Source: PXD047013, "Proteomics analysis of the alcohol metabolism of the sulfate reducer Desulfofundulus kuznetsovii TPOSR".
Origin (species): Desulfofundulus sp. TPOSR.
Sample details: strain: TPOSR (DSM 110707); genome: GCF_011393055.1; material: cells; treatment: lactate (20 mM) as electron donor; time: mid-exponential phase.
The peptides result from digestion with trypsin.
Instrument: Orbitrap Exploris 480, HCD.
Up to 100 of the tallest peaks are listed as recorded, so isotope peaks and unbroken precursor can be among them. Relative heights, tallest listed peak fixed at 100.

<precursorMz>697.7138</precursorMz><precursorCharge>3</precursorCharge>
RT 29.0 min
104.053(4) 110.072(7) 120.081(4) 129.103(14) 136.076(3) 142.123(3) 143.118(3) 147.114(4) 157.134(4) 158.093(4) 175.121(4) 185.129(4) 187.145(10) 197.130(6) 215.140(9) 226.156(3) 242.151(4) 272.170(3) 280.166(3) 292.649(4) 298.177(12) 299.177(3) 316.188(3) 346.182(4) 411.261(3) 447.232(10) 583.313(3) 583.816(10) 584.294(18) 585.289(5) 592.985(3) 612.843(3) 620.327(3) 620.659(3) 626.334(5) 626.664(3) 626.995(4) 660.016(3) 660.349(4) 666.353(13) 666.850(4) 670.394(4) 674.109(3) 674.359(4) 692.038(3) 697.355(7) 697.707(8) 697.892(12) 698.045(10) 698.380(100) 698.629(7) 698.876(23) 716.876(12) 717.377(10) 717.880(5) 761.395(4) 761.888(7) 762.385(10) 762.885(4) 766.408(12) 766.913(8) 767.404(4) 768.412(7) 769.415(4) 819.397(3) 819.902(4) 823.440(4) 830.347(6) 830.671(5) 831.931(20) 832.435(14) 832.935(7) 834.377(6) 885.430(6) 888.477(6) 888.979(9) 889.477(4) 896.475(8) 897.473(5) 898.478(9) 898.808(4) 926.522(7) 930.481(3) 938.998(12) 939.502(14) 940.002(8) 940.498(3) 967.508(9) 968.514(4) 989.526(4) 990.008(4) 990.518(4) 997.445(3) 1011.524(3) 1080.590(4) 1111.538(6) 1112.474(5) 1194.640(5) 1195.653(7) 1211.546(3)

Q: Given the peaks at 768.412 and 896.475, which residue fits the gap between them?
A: Delta = 128.063; match: glutamine (Q) (residue mass 128.059).

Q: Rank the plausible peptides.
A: LTTLMVTHNLAQALHTGNR (0.99)

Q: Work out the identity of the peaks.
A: immonium M 104.053, immonium H 110.072, LA-CO internal 157.134, y1-NH3 158.093, y1 175.121, LA internal 185.129, a2 187.145, b2-H2O 197.130, b2 215.140, y5++ 292.649, b3-H2O 298.177, b3 316.188, y3 346.182, b4-H2O 411.261, y4 447.232, y5 584.294, y17+++ 626.334, y17+++ iso1 626.664, y17+++ iso2 626.995, y18+++ 660.016, y18+++ iso1 660.349, y12++ 666.353, y12++ iso1 666.850, prec-NH3+++ 692.038, y13++ 716.876, y13++ iso1 717.377, y13++ iso2 717.880, y14++ 766.408, y14++ iso1 766.913, y7 768.412, y7 iso1 769.415, y15++ 831.931, y15++ iso1 832.435, y15++ iso2 832.935, y16++ 888.477, y16++ iso1 888.979, y16++ iso2 889.477, y8 896.475, y8 iso1 897.473, y17-NH3++ 930.481, y17++ 938.998, y17++ iso1 939.502, y17++ iso2 940.002, y17++ iso3 940.498, y9 967.508, y9 iso1 968.514, y18++ 989.526, b9 1011.524, y10 1080.590, y11 1194.640, b11 1195.653